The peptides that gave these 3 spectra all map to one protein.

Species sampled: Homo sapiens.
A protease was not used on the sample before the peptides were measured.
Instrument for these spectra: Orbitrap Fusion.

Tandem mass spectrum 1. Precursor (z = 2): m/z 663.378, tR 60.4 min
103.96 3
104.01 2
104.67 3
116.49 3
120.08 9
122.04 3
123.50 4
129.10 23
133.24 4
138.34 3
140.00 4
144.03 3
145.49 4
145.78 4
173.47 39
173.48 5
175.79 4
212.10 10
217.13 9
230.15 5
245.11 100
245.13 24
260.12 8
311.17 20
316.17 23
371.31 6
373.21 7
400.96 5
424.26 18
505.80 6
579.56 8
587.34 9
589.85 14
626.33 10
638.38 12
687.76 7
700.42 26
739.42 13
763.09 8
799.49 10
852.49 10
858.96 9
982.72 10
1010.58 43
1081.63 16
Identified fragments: 120.08 imm F, 212.10 int(PN), 217.13 a2, 230.15 int(TK), 245.11 y2, 245.13 b2, 311.17 int(PNV), 316.17 b3, 373.21 y3, 424.26 int(PNVI), 505.80 y9^2, 587.34 y5, 589.85 b11^2, 626.33 b6, 638.38 int(PNVILT), 700.42 y6, 739.42 b7, 799.49 y7, 852.49 b8, 1010.58 y9, 1081.63 b10
Assignment: FPAPNVILTKPE, almost certain

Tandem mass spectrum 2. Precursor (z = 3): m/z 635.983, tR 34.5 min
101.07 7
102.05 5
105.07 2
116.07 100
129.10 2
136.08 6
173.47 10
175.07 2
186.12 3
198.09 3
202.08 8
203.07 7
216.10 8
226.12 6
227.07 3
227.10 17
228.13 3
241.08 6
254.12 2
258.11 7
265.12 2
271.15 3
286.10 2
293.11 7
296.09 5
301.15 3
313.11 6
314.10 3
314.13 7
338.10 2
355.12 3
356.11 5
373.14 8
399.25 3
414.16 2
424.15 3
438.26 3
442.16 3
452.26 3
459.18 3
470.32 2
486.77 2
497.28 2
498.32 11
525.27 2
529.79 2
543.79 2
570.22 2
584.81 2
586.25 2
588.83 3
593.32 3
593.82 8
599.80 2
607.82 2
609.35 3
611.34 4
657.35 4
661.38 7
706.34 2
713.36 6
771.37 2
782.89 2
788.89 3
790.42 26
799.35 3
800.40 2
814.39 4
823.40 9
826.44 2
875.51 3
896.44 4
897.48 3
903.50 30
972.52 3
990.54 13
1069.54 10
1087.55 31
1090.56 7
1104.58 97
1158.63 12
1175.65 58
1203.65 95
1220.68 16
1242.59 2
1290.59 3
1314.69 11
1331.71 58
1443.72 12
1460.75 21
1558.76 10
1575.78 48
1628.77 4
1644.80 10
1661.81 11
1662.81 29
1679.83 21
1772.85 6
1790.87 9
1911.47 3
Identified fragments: 102.05 imm E, 116.07 y1, 136.08 imm Y, 175.07 int(DS-CO), 198.09 int(SQ-H2O), 202.08 int(SN), 203.07 int(DS), 216.10 int(SQ), 226.12 y2-H2O, 227.10 y2-NH3, 228.13 int(VQ), 254.12 b2-NH3, 258.11 int(QE), 265.12 int(YE-CO), 271.15 b2, 293.11 int(YE), 301.15 int(SNV), 314.13 y3-NH3, 355.12 int(QED-H2O), 373.14 int(QED), 399.25 b3, 452.26 b7^2, 470.32 a4, 486.77 b8-H2O^2, 498.32 b4, 543.79 b9-H2O^2, 593.32 b10-H2O^2, 593.82 b10-NH3^2, 657.35 b11-H2O^2, 661.38 b5, 790.42 b6, 823.40 b14-NH3^2, 875.51 a7, 896.44 y15^2, 903.50 b7, 972.52 b8-H2O, 990.54 b8, 1087.55 b9-NH3, 1104.58 b9, 1175.65 a10, 1203.65 b10, 1314.69 b11-NH3, 1331.71 b11, 1443.72 b12-NH3, 1460.75 b12, 1558.76 b13-NH3, 1575.78 b13, 1644.80 b14-H2O, 1662.81 b14, 1772.85 b15-H2O, 1790.87 b15
Assignment: NRKVYELSNVQEDSQP, almost certain
Another precursor seems to contribute: NDQRQQLQALSEPQPR, charge 3, m/z 636.66; its peaks: 497.28 y4, 713.36 y6, 826.44 y7, 897.48 y8

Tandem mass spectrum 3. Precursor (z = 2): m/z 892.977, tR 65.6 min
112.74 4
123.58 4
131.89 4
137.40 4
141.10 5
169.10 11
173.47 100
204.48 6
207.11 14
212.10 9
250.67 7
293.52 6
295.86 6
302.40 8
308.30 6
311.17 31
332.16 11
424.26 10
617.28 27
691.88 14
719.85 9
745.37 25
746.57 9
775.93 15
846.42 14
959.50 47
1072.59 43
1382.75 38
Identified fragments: 141.10 int(PA-CO), 169.10 int(PA), 207.11 a2, 212.10 int(PN), 311.17 int(PNV), 332.16 b3, 424.26 int(PNVI), 617.28 y6, 691.88 y13^2, 745.37 y7, 775.93 y15^2, 846.42 y8, 959.50 y9, 1072.59 y10, 1382.75 y13
Assignment: SFPAPNVILTKPEVSEG, almost certain

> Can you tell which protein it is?
Intercellular adhesion molecule 1 (ICAM1, P05362).

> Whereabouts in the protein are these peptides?
NRKVYELSNVQEDSQP (75-90), SFPAPNVILTKPEVSEG (309-325), FPAPNVILTKPE (310-321).

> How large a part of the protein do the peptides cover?
The peptides include 33 of the 532 residues of the protein (6%).